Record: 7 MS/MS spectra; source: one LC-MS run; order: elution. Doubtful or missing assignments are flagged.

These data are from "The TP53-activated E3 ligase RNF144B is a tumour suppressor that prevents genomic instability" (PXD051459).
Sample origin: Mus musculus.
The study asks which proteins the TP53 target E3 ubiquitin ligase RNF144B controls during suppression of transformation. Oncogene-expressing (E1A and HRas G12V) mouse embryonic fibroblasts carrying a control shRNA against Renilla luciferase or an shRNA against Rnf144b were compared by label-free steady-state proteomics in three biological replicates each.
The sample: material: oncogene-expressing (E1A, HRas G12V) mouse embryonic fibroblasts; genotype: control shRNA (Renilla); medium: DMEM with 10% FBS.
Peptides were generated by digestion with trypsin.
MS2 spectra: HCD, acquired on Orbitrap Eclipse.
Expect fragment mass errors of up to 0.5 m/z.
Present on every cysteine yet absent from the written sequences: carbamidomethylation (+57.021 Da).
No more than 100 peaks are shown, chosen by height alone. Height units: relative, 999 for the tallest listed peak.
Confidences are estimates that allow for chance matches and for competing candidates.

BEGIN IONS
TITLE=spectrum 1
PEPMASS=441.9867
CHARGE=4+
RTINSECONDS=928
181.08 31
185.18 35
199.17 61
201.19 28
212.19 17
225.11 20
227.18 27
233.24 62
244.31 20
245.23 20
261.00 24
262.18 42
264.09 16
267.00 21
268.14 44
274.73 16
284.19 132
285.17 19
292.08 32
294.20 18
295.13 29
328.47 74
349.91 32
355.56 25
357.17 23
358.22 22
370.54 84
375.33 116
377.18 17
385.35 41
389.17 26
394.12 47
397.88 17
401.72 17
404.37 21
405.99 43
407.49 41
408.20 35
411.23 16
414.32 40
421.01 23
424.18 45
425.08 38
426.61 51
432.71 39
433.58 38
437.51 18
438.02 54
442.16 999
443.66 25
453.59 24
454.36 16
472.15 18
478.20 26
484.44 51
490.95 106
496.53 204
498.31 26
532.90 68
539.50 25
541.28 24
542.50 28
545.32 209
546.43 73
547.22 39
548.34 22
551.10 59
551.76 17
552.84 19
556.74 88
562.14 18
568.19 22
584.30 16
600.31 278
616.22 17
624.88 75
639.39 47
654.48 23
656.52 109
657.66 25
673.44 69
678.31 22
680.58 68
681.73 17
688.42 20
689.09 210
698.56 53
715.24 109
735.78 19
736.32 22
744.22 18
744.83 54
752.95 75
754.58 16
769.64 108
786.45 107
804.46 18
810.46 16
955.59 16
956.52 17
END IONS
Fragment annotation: 689.09 y(12)²⁺, 545.32 y(5), 375.33 y(3), 556.74 y(14)³⁺, 624.88 y(11)²⁺, 546.43 y(5) 13C, 673.44 y(6), 233.24 a(2), 639.39 b(11)²⁺, 405.99 y(7)²⁺, 262.18 y(2), 414.32 b(7)²⁺, 478.20 b(8)²⁺, 389.17 b(3), 955.59 b(8)
Top candidate: PYQQGRPQHQGILSR [99%]
Chemical formula: C76H121N27O22

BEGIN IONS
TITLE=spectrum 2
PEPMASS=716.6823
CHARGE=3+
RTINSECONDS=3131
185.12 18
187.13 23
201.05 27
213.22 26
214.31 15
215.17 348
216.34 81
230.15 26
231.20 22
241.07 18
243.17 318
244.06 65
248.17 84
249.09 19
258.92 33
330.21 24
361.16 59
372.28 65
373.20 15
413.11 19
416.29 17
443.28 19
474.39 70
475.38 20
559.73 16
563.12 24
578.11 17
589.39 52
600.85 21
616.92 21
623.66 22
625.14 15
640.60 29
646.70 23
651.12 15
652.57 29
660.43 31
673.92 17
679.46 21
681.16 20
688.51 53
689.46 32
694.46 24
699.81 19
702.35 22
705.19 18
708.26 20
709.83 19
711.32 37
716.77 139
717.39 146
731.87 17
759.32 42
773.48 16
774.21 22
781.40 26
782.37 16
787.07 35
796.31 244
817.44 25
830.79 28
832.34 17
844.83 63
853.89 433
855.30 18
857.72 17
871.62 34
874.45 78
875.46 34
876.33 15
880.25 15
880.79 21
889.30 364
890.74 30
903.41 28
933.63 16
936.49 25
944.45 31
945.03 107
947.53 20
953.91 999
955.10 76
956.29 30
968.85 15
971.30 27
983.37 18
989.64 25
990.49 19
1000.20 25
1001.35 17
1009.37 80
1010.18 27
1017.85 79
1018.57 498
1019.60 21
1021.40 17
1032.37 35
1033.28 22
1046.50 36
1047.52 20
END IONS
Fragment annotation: 953.91 y(18)²⁺, 853.89 y(16)²⁺, 889.30 y(17)²⁺, 215.17 a(2), 243.17 b(2), 796.31 y(15)²⁺, 248.17 y(2), 874.45 y(8), 474.39 y(4), 372.28 b(3), 688.51 y(6), 589.39 y(5), 1046.50 y(10), 875.46 y(8) 13C, 230.15 y(2)-H2O, 989.64 y(9), 817.44 y(7), 475.38 y(4) 13C, 1047.52 y(10) 13C, 990.49 y(9) 13C, 373.20 b(3) 13C
Top candidate: IEEAN(+0.98)GRETTGDGEVDLLTK [90%]
Chemical formula: C88H146N24O38

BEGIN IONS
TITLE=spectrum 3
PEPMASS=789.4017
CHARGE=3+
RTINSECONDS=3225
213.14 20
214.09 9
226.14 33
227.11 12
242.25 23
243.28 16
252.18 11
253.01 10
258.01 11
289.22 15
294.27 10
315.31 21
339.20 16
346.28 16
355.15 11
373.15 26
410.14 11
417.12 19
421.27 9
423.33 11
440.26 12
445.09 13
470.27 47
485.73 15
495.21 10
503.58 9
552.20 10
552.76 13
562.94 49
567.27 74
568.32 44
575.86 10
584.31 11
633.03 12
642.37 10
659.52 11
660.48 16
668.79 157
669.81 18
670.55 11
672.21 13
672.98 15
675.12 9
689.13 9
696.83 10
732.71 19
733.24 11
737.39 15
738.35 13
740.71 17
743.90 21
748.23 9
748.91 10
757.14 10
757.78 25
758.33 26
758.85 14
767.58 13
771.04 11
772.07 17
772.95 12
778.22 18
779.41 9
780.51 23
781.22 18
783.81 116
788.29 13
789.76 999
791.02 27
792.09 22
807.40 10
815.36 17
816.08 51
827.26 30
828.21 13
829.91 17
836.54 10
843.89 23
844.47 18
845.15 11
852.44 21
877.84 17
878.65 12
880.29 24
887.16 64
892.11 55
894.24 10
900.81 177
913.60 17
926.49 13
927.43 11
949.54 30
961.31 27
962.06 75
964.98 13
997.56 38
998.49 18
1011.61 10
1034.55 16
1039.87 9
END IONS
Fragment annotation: 900.81 b(16)²⁺, 567.27 y(5), 887.16 b(7), 470.27 y(4), 997.56 b(18)²⁺, 758.33 b(13)²⁺, 373.15 y(3), 843.89 b(15)²⁺, 852.44 y(8), 417.12 b(3), 815.36 b(14)²⁺, 1034.55 b(8), 737.39 y(7), 355.15 y(3)-H2O
Top candidate: RFIQENVFSAANHN(+0.98)GLPPPEK [95%]
Chemical formula: C106H160N30O32

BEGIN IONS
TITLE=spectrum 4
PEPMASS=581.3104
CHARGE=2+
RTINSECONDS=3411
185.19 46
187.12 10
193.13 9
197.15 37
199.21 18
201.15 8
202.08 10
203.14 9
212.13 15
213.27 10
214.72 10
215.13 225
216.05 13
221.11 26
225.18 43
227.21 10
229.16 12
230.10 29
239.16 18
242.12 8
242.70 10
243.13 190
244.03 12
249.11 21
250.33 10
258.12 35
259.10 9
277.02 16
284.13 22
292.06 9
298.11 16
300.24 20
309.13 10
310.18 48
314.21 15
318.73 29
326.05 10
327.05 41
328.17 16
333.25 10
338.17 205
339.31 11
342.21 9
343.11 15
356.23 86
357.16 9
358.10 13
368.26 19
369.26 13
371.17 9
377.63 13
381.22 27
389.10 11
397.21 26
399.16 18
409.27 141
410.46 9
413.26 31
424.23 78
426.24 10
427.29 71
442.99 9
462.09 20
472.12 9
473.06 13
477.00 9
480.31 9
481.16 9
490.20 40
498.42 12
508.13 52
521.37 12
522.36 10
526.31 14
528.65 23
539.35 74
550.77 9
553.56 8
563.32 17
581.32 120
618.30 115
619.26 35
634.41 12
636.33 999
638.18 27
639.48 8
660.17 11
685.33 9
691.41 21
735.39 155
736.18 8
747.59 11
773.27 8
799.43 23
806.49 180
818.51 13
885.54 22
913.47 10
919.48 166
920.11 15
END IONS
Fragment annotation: 636.33 y(5), 215.13 a(2), 338.17 b(3)-H2O, 243.13 b(2), 806.49 y(7), 919.48 y(8), 735.39 y(6), 409.27 b(4)-H2O, 618.30 y(5)-H2O, 356.23 b(3), 424.23 y(3), 539.35 y(4), 427.29 b(4), 310.18 y(2), 225.18 b(2)-H2O, 318.73 y(5)²⁺, 357.16 b(3) 13C, 410.46 b(4)-H2O 13C
Top candidate: ELLAVPN(+0.98)NYK [85%]; else ELLAVPNN(+0.98)YK [10%]
Chemical formula: C53H84N12O17

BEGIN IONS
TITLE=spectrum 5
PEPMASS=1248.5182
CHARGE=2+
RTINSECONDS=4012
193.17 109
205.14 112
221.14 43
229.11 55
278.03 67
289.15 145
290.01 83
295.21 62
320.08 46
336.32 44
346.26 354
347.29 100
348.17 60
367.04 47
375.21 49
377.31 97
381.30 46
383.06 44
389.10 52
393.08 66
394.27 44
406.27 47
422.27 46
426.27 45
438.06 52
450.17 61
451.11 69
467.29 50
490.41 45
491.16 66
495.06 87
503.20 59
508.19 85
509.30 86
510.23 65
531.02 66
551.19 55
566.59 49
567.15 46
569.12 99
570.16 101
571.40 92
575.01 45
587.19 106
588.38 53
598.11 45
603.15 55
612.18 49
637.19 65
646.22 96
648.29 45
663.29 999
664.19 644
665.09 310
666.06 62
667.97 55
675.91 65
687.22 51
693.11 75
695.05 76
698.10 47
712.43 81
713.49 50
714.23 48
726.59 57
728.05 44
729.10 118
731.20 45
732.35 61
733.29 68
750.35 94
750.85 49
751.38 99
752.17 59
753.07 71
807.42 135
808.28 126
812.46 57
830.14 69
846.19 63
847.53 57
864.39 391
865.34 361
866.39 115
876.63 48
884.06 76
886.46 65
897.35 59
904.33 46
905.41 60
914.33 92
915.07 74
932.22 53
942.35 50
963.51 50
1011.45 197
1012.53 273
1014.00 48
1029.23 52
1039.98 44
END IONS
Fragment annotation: 663.29 y(7), 864.39 y(10), 346.26 y(4), 1011.45 y(11), 289.15 y(3), 807.42 y(9), 205.14 b(2), 751.38 b(8)-H2O, 377.31 b(4), 646.22 y(7)-NH3, 750.35 y(8), 914.33 b(9)-H2O, 509.30 y(5), 712.43 b(7), 733.29 y(8)-NH3, 732.35 y(8)-H2O, 904.33 a(9)
Top candidate: GFGDGYN(+0.98)GYGGGPGGGNFGGSPGYGGGR [40%]

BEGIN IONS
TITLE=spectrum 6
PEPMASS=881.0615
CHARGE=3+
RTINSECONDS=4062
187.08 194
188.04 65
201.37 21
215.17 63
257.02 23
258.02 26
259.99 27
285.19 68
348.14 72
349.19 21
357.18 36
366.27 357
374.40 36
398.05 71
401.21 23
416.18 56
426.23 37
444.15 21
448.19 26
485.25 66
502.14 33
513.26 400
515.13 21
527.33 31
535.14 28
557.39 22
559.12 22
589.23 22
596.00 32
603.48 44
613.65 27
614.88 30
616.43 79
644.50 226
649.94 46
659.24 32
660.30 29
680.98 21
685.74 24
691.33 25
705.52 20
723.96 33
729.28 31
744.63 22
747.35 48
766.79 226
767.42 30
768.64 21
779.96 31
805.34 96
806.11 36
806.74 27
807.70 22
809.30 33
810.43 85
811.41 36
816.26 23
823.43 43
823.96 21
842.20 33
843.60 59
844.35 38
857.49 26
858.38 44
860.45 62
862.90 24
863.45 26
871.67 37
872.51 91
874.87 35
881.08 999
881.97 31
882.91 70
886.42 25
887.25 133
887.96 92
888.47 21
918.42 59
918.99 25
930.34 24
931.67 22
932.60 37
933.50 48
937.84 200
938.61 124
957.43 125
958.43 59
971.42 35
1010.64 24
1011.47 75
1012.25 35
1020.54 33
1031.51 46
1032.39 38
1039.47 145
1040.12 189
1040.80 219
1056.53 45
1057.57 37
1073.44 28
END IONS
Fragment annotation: 887.25 b(9), 805.34 y(6) or b(14)²⁺, 1031.51 y(8), 1032.39 y(8) 13C, 874.87 p-H2O³⁺, 723.96 b(13)²⁺, 659.24 b(12)²⁺, 527.33 b(5), 691.33 y(5)
Top candidate: ARPSDTGSDEDWEYLLNSEYHR as its M+1 isotope [40%]

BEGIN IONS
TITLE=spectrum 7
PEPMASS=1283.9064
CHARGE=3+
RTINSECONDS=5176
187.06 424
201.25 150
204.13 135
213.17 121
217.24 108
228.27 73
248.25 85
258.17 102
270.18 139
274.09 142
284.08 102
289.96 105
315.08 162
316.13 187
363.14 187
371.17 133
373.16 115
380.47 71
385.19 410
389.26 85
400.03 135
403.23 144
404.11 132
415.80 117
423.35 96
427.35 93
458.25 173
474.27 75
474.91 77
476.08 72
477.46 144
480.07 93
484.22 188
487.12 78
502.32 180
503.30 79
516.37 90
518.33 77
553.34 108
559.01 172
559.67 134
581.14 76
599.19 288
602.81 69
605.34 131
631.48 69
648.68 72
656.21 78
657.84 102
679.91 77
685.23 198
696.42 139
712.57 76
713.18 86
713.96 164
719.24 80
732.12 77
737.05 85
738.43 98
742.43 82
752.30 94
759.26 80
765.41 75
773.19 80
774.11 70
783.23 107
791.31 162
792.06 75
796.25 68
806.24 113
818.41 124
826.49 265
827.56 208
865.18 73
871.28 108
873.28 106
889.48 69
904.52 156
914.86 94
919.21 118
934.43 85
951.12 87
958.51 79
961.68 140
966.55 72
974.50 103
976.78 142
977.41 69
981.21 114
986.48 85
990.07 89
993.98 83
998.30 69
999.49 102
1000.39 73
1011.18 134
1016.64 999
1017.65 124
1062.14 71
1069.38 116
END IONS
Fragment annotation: 1016.64 y(9), 187.06 b(2), 385.19 b(4)-H2O, 484.22 b(5)-H2O, 363.14 y(3), 316.13 b(3), 502.32 b(5), 791.31 b(7), 477.46 y(4), 403.23 b(4), 961.68 y(17)²⁺, 1011.18 y(18)²⁺, 605.34 y(5), 1017.65 y(9) 13C, 999.49 y(9)-NH3, 914.86 b(17)²⁺, 248.25 y(2), 719.24 y(6), 503.30 b(5) 13C, 474.27 a(5), 1000.39 y(9)-NH3 13C, 631.48 b(6)
Top candidate: DAESVECPDADSLNIPDVDEEGFSIKPEANQNDTK as its M+1 isotope [90%]
Chemical formula: C159H246N42O67S